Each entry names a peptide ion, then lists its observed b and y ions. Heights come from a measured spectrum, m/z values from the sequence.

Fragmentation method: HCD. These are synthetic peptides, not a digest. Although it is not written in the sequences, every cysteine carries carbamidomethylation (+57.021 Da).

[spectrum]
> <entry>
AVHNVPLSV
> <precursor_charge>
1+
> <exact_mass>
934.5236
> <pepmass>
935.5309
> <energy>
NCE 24
# Mass	int	label
308.172	40	b3
415.255	50	y4
422.215	140	b4
514.324	20	y5
521.283	1000	b5
618.336	10	b6
628.366	20	y6
731.420	50	b7
765.425	100	y7
818.452	60	b8

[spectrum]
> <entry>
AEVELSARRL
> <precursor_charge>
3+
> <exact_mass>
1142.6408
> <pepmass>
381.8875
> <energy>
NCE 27
# Mass	int	label
201.087	120	b2
301.690	30	y5 2+
358.232	90	y6 2+
422.754	220	y7 2+
472.288	1000	y8 2+
536.809	300	y9 2+

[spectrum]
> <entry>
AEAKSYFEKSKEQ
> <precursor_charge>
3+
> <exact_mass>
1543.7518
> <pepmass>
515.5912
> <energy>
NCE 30
# Mass	int	label
147.076	179	y1
201.087	423	b2
272.124	51	b3
276.119	38	y2
310.174	103	y5 2+
404.214	64	y3
448.230	103	y7 2+
491.246	282	y4
573.277	308	y9 2+
619.341	256	y5
635.327	64	b11 2+
637.325	308	y10 2+
650.314	103	b6
672.843	1000	y11 2+
699.849	103	b12 2+
737.365	179	y12 2+
748.384	115	y6
797.383	64	b7
895.452	103	y7
926.425	64	b8
1145.547	90	y9

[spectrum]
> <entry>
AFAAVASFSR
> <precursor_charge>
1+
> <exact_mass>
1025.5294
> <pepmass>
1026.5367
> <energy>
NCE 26
# Mass	int	label
175.119	1000	y1
219.113	100	b2
262.151	160	y2
290.150	330	b3
361.187	800	b4
409.219	140	y3
460.255	920	b5
496.251	210	y4
531.293	740	b6
567.289	170	y5
618.325	530	b7
737.394	220	y7
765.393	250	b8
852.425	140	b9

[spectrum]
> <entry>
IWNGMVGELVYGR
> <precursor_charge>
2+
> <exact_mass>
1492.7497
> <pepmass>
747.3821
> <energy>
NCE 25
# Mass	int	label
175.119	60	y1
232.140	100	y2
300.171	500	b2
395.204	240	y3
414.214	130	b3
471.235	90	b4
494.272	90	y4
602.276	100	b5
607.356	130	y5
690.840	150	y12 2+
701.344	320	b6
736.399	90	y6
793.420	900	y7
892.489	570	y8
1000.492	30	b9
1023.529	170	y9
1080.551	420	y10
1194.594	1000	y11
1262.624	40	b11
1380.673	40	y12

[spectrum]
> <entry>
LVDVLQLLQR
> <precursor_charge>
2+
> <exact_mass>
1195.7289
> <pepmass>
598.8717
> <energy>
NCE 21
# Mass	int	label
175.119	200	y1
213.160	590	b2
303.178	330	y2
328.187	380	b3
385.748	20	y6 2+
416.262	300	y3
427.255	370	b4
492.795	80	y8 2+
529.346	290	y4
540.339	260	b5
542.330	60	y9 2+
657.404	600	y5
668.398	140	b6
770.488	630	y6
781.482	170	b7
869.557	160	y7
894.566	140	b8
984.584	1000	y8
1022.624	80	b9
1083.652	40	y9

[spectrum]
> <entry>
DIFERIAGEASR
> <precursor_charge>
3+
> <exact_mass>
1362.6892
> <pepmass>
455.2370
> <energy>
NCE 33
# Mass	int	label
175.119	40	y1
229.118	40	b2
333.188	50	y3
430.241	70	y8 2+
462.231	10	y4
494.762	120	y9 2+
519.252	70	y5
568.296	1000	y10 2+
590.289	50	y6
661.330	20	b5
703.373	30	y7

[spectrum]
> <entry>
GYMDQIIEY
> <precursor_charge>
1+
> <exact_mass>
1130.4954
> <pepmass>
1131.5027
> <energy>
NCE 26
# Mass	int	label
221.092	60	b2
311.124	30	y2
352.133	70	b3
424.208	20	y3
467.159	180	b4
537.292	30	y4
595.218	330	b5
665.350	40	y5
708.302	1000	b6
821.386	460	b7
950.429	320	b8

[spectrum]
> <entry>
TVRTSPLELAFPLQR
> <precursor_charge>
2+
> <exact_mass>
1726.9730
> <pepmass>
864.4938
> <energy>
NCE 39
# Mass	int	label
175.119	1000	y1
201.123	340	b2
303.178	90	y2
357.224	240	b3
442.745	80	b8 2+
513.314	310	y4
660.383	140	y5
731.420	140	y6
755.441	120	b7
844.504	200	y7
884.484	420	b8
973.547	90	y8
997.568	90	b9
1068.605	180	b10
1183.683	480	y10
1215.673	200	b11
1270.715	210	y11
1371.763	160	y12

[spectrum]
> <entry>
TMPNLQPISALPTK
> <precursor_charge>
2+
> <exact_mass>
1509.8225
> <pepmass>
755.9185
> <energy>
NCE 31
# Mass	int	label
147.113	50	y1
233.095	60	b2
248.160	30	y2
345.213	410	y3
458.297	80	y4
529.334	30	y5
616.366	100	y6
639.874	500	y12 2+
729.451	30	y7
826.503	1000	y8
954.562	170	y9
1067.646	150	y10
1181.689	90	y11
1278.742	170	y12

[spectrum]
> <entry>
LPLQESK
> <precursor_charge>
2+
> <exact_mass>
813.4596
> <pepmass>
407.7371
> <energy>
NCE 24
# Mass	int	label
147.113	60	y1
211.144	90	b2
234.145	80	y2
302.669	30	y5 2+
351.195	1000	y6 2+
363.187	20	y3
491.246	70	y4
581.329	20	b5
604.330	180	y5
701.383	420	y6

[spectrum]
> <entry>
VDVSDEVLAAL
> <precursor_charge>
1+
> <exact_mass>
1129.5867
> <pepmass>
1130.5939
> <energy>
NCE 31
# Mass	int	label
203.139	50	y2
215.103	140	b2
314.171	140	b3
401.203	70	b4
516.230	100	b5
645.273	1000	b6
744.341	360	b7
857.425	150	b8
928.462	80	b9